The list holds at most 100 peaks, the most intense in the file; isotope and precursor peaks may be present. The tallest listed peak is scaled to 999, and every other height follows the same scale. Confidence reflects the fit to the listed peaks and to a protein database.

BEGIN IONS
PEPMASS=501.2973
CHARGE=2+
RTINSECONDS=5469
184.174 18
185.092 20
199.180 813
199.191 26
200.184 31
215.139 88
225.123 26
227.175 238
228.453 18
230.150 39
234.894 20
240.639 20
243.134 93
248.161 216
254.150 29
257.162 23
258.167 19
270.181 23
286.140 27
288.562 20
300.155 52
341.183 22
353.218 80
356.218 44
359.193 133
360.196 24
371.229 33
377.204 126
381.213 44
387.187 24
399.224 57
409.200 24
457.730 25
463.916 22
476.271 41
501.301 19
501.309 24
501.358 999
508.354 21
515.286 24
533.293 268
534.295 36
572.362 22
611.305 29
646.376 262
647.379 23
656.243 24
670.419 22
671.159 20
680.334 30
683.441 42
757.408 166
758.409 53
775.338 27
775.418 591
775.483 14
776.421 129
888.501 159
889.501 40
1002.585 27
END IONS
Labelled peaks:
a2	199.180
a2 13C	200.184
int(IE-CO)	215.139
int(IE-H2O)	225.123
b2	227.175
y2-H2O	230.150
int(IE)	243.134
y2	248.161
int(LGV)	270.181
int(GVE)	286.140
int(ELG)	300.155
b3	356.218
y3-H2O	359.193
y3-H2O 13C	360.196
y3	377.204
int(GVET)	387.187
int(ELGV)	399.224
y4	476.271
prec²⁺	501.301
y5-H2O	515.286
y5	533.293
y5 13C	534.295
y6	646.376
y6 13C	647.379
y7-H2O	757.408
y7-H2O 13C	758.409
y7	775.418
y7 13C	776.421
y8	888.501
y8 13C	889.501
Likeliest peptide: IIELGVETK - 99%
Elemental formula: C45H80N10O15; Error: -0.4 ppm; Bond coverage: 7 of 8; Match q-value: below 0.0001; Neutral mass: 1000.580 Da; Residues whose order the peaks leave open: T8-K9

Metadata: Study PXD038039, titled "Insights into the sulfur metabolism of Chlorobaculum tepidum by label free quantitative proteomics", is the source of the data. In terms of species, the sample is from Chlorobaculum tepidum TLS. Experimental condition: material: whole cell lysate; time: 40 hours post incubation. Peptides were generated by digestion with trypsin. Fragmentation was done with HCD.